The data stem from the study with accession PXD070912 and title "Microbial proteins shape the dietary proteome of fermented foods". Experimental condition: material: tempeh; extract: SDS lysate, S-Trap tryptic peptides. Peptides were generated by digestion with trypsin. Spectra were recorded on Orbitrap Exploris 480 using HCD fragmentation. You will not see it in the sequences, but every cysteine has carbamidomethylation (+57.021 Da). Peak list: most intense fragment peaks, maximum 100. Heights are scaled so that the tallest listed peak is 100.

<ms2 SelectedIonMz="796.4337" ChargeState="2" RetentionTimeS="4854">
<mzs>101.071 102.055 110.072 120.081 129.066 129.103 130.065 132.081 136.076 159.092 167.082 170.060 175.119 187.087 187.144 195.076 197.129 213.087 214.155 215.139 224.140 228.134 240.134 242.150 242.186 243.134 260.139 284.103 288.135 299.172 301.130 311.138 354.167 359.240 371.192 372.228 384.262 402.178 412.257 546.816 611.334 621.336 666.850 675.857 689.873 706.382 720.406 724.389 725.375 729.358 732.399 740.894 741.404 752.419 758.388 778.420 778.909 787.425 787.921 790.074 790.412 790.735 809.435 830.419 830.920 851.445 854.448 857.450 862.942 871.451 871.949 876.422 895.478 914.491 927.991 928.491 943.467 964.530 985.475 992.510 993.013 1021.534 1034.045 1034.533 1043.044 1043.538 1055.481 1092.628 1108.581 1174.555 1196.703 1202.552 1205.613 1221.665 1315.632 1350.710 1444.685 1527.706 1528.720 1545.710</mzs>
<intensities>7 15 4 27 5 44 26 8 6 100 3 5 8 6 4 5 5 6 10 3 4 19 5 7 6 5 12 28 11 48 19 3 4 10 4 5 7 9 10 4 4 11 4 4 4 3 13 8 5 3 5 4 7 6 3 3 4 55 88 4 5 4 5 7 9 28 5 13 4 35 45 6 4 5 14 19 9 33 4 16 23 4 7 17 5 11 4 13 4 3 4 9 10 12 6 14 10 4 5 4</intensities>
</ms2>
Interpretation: QLEEKLMVFDLAR
Assignment confidence: confident
Modifications: none
Calculated mass: 1590.8440 Da
Precursor error: +5.6 ppm
Matched intensity: 33%
Neutral mass: 1590.853 Da
Stretches of unproven order: F9-D10, L11-A12
Fragment assignments: 101.07 = a1, 102.06 = immonium E, 120.08 = immonium F, 175.12 = y1, 214.16 = a2, 224.14 = b2-18, 242.15 = b2, 354.17 = b3-17, 359.24 = y3, 371.19 = b3, 546.82 = y9^2, 611.33 = y10^2, 621.34 = y5, 666.85 = y11-18^2, 675.86 = y11^2, 720.41 = y6, 724.39 = b6-17, 732.40 = y12^2, 787.43 = precursor-18^2, 787.92 = precursor-17^2, 851.45 = y7, 854.45 = b7-18, 964.53 = y8, 1092.63 = y9, 1221.67 = y10, 1350.71 = y11